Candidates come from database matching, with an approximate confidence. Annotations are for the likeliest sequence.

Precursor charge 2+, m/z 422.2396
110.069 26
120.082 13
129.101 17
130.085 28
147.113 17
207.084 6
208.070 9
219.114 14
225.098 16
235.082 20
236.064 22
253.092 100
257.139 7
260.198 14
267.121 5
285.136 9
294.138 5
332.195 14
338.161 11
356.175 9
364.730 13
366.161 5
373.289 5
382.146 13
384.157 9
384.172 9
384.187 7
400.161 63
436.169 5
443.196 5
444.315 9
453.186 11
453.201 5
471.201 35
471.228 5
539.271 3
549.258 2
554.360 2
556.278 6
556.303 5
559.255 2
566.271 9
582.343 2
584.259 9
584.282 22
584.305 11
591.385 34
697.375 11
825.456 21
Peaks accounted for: 147.113 = y1, 260.198 = y2, 444.315 = y4, 591.385 = y5, 364.730 = y6^2+, 253.092 = b2, 400.161 = b3, 471.201 = b4, 584.282 = b5, 697.375 = b6, 129.101 = y1-18, 130.085 = y1-17, 235.082 = b2-18, 382.146 = b3-18, 453.186 = b4-18, 566.271 = b5-18, 225.098 = a2, 219.114 = FA internal, 257.139 = HF-28 internal, 285.136 = HF internal, 332.195 = FAI internal, 110.069 = imm. H, 120.082 = imm. F
Suggested sequence: DHFAILK [99%]
Modified residues: none
Molecular formula: C40H62N10O10
Calculated mass: 842.4650 Da
Intensity explained: 73%
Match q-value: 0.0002

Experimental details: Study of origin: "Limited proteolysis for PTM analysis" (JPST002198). Digestion was done with trypsin. The instrument in this experiment was TripleTOF 5600.